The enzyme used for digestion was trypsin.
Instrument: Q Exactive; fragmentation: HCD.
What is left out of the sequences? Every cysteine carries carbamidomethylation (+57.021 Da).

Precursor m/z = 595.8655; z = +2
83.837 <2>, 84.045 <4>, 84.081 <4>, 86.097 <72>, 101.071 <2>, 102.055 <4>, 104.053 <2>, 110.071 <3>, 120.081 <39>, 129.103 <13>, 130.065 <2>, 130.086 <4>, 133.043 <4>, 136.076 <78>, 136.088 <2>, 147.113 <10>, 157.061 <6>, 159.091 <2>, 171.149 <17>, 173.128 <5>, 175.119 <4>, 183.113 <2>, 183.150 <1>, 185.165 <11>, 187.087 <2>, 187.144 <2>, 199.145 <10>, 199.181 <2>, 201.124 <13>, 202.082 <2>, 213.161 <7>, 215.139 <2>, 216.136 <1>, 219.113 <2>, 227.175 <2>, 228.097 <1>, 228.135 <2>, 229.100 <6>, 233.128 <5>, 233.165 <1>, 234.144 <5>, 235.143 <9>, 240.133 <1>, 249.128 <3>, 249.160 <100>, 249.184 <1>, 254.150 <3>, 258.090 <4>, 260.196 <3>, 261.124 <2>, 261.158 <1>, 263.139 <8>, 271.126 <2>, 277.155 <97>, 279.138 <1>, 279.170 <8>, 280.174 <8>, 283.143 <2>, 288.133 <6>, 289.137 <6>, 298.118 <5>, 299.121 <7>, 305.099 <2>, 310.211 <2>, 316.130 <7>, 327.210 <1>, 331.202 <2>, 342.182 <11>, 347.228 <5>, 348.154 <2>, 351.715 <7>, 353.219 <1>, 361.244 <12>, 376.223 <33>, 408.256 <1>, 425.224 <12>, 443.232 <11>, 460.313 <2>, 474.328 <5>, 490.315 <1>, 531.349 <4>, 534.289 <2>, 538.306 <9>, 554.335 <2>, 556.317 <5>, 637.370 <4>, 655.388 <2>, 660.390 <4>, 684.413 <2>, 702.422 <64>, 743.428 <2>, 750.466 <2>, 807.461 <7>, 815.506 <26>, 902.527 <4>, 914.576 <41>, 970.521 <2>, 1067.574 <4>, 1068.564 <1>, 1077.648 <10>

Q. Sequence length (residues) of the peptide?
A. The peptide is 10 residues long.

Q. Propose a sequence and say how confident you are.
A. IYVLPMLTIK
Estimated probability: 99%

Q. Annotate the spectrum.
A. 249.160 -> a2; 277.155 -> b2; 136.076 -> immonium Y; 86.097 -> immonium L/I; 702.422 -> y6; 914.576 -> y8; 376.223 -> b3; 815.506 -> y7; 129.103 -> y1-H2O; 361.244 -> y3; 342.182 -> int. LPM; 185.165 -> int. VL-CO; 443.232 -> int. PMLT; 147.113 -> y1; 235.143 -> int. YV-CO; 263.139 -> int. YV; 213.161 -> int. VL; 351.715 -> y6 2+; 229.100 -> int. PM; 474.328 -> y4; 556.317 -> int. PMLTI; 84.081 -> immonium K-NH3; 130.086 -> y1-NH3; 260.196 -> y2; 684.413 -> y6-H2O; 215.139 -> int. LT; 310.211 -> int. VLP; 104.053 -> immonium M; 187.144 -> int. LT-CO; 408.256 -> y7 2+

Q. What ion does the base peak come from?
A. Peak m/z 249.160 -> a2: the first 2 residues (IY), charge 1+, minus CO.